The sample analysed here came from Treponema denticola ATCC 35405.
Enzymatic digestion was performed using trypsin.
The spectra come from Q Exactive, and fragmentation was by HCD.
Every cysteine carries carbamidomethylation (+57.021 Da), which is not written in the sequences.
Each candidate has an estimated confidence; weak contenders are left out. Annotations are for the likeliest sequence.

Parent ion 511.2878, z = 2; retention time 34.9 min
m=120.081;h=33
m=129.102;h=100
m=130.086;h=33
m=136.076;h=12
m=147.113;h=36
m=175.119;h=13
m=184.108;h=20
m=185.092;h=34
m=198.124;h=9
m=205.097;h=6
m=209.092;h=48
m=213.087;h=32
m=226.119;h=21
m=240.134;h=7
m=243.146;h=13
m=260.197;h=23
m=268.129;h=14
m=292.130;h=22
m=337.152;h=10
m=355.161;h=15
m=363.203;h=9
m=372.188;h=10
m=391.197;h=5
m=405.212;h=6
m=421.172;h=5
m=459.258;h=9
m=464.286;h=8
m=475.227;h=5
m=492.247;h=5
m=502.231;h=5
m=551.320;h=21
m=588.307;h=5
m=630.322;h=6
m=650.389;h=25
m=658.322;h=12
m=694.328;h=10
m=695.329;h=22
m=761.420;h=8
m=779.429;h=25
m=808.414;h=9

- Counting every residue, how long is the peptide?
  9 residues.

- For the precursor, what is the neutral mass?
  That works out to 1020.561 Da: (m/z − 1.00728) × 2.

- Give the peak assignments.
  y1 +K: 147.11
y2 +L: 260.20
y4 +GF: 464.29
y5 +S: 551.32
y6 +V: 650.39
y7 +E: 779.43
b2 +NK: 243.15
b3 +E: 372.19
y1-H2O: 129.10
y1-NH3: 130.09
y7-H2O: 761.42
b2-NH3: 226.12
b3-NH3: 355.16
internal-SGF: 292.13
internal-VSGF: 391.20
internal-SGFL: 405.21
immonium F: 120.08

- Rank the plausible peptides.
  * NKEVSGFLK | 99%

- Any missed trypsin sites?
  The count is 1, after K2.

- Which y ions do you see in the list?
  y1, y2, y4, y5, y6 and y7.

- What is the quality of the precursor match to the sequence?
  theoretical_mz=511.2875; error=+0.6 ppm.

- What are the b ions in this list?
  b2 and b3.